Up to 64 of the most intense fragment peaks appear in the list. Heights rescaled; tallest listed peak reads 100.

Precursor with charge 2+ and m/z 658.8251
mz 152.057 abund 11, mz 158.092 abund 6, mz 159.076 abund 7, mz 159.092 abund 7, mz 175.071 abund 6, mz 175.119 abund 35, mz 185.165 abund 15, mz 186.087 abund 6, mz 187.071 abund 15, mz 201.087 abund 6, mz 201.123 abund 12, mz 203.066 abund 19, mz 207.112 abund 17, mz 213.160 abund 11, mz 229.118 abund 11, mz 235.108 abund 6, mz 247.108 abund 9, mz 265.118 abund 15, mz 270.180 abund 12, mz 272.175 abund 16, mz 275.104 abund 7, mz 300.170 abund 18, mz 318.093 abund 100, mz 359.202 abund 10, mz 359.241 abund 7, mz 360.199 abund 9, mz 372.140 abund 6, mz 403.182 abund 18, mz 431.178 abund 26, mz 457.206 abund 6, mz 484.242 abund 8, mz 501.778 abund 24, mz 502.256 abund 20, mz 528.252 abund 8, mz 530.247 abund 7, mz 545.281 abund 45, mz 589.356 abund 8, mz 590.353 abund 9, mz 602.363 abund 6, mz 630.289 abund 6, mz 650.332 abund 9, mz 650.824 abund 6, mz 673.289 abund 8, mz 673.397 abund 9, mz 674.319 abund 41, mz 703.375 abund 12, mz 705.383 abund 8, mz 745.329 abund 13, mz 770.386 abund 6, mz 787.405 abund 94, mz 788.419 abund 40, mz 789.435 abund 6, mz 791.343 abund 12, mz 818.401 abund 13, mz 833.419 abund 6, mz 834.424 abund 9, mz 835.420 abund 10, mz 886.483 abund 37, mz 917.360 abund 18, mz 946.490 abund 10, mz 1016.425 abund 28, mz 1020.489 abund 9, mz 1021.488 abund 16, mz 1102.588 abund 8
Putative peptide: SDDLVLEGQGQR (prob. 0.99)
Modified residues: none; Chemical formula: C53H89N17O22; Error: -0.9 ppm; Share of listed intensity explained: 50%; Bonds covered: 8 of 11; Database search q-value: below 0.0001; From protein: Iron-sulfur cluster assembly family protein (SPO2506, Q5LQI4); Species: Ruegeria pomeroyi; Residues the ladder does not order: S1-D2, G8-Q9, G10-Q11
Identified fragments: 318.093 b3; 787.405 y7; 545.281 y5; 674.319 y6; 886.483 y8; 175.119 y1; 431.178 b4; 203.066 b2; 403.182 a4; 187.071 int(EG); 201.123 int(DL-CO); 229.118 int(DL); 360.199 y3; 528.252 y5-NH3; 530.247 b5; 159.076 int(EG-CO); 186.087 int(GQ); 158.092 y1-NH3; 770.386 y7-NH3; 175.071 a2
Another precursor seems to contribute: IVGVKDATGDLAR (2+), giving 213.160 b2; 270.180 b3; 359.241 y3; 703.375 y7; 818.401 y8; 946.490 y9; 1102.588 y11

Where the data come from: The study's record names Alteromonas macleodii and Ruegeria pomeroyi DSS-3. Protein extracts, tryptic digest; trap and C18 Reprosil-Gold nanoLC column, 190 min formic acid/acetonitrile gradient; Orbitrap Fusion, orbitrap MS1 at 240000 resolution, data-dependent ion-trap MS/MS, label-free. Sample conditions: strain: DSS-3; material: cells; medium: glucose + acetate. The proteins had been digested by trypsin. Spectra from Orbitrap Fusion.